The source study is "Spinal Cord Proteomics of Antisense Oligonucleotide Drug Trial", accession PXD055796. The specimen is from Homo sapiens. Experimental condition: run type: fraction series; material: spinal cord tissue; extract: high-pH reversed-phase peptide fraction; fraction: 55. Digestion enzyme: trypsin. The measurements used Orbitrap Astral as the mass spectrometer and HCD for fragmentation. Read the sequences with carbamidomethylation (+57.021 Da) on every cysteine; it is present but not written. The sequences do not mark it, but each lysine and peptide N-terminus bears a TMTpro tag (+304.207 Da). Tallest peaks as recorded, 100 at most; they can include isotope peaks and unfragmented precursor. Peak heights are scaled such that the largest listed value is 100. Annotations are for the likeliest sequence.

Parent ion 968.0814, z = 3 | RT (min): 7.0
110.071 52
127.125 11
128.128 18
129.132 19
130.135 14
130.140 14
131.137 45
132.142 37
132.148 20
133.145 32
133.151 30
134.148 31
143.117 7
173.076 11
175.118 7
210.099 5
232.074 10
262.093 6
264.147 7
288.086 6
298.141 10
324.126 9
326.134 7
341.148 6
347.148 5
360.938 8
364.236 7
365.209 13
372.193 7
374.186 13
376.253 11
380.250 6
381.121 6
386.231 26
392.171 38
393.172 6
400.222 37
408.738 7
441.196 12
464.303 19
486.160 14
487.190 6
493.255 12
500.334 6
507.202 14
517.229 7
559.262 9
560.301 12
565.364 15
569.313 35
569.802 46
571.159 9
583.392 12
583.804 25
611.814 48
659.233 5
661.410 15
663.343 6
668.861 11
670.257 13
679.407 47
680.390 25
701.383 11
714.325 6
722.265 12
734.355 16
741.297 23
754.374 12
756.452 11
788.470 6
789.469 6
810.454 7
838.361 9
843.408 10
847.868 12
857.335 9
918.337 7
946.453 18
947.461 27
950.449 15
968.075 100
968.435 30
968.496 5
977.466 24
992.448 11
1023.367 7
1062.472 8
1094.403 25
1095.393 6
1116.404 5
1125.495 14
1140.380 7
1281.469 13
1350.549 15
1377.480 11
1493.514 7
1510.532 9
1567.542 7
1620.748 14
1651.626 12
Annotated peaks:
y1 175.12
y3 392.17
y4 507.20
y5 670.26
y6 741.30
y12 1510.53
y13 1567.54
b2 565.36
b3 679.41
b4^2 408.74
b8^2 611.81
b11^2 754.37
y11-H2O 1377.48
y12-NH3 1493.51
b3-H2O 661.41
b4-NH3^2 400.22
b6-NH3^2 493.26
b15-H2O^2 992.45
internal HEGY 487.19
imm. H 110.07
reporter ion 127.13
reporter ion 128.13
reporter ion 129.13
reporter ion 130.14
reporter ion 130.14
reporter ion 131.14
reporter ion 132.14
reporter ion 132.15
reporter ion 133.15
reporter ion 133.15
reporter ion 134.15
y3 iso1 393.17
Peptide matches:
1. FLNHEGYGIGDDEYSCAYDGCR | 0.99
Modified residues: only the fixed ones | Formula: C118[13C]7H177N31[15N]2O43S2 | Calculated monoisotopic mass: 2901.2295 Da | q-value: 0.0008 | Observed mass: 2901.222 Da | Residues the ladder does not order: F1-L2, E5-G8, D12-C16, G20-C21